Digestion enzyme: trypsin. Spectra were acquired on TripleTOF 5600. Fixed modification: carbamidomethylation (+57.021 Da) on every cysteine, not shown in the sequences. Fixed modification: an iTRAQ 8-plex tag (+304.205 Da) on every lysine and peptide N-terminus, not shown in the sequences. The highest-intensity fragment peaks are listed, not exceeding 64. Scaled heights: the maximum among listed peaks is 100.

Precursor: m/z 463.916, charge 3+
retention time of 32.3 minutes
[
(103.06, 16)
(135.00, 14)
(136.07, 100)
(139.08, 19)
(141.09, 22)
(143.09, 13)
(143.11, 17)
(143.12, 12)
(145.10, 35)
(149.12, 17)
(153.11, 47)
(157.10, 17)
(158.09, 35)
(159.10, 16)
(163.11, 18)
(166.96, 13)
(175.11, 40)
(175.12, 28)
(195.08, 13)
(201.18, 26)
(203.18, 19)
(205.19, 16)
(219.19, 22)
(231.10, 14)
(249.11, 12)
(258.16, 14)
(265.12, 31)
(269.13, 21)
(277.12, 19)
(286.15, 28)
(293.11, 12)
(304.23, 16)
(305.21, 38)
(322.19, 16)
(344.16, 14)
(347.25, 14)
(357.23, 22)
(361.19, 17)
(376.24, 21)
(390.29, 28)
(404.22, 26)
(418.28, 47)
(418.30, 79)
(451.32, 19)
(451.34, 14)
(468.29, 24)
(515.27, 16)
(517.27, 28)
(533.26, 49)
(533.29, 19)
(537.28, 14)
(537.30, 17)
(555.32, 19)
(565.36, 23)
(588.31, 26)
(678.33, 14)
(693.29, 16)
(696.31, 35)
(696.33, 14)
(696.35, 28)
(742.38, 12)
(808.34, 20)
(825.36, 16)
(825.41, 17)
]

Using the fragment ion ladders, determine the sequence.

Precursor m/z 463.916 at 3+ works out to 1388.726 Da neutral mass.

The y series goes from the C-terminus, and its starting value is water plus a proton (19.018):
y 404.22: +385.20 = an unassigned stretch
y 533.26: +129.04 = E
y 696.33: +163.07 = Y
y 825.36: +129.03 = E
Difference between MH+ and the last y ion: 564.37 = a gap, perhaps F + L/I, after taking off the terminal +304.21

Series: b; read from: N-terminus; start: a proton (1.007):
b1 418.30: +417.29 = L/I with the terminal +304.21
b2 565.36: +147.06 = F

These singly charged ions give only part of the sequence: LFEYE<385.20>. Read L as L or I.

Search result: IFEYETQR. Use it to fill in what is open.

Gap 385.20 -> TQR (385.207)
Calculated mass 1388.724 Da; observed 1388.726 Da.

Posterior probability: 98%
Assignments:
y3	404.22
y4	533.26
y5	696.33
y6	825.36
b1	418.30
b2	565.36
y1-NH3	158.09
y2-NH3	286.15
y4-H2O	515.27
y5-H2O	678.33
y6-NH3	808.34
a1	390.29
immonium Y	136.07
tag ion	305.21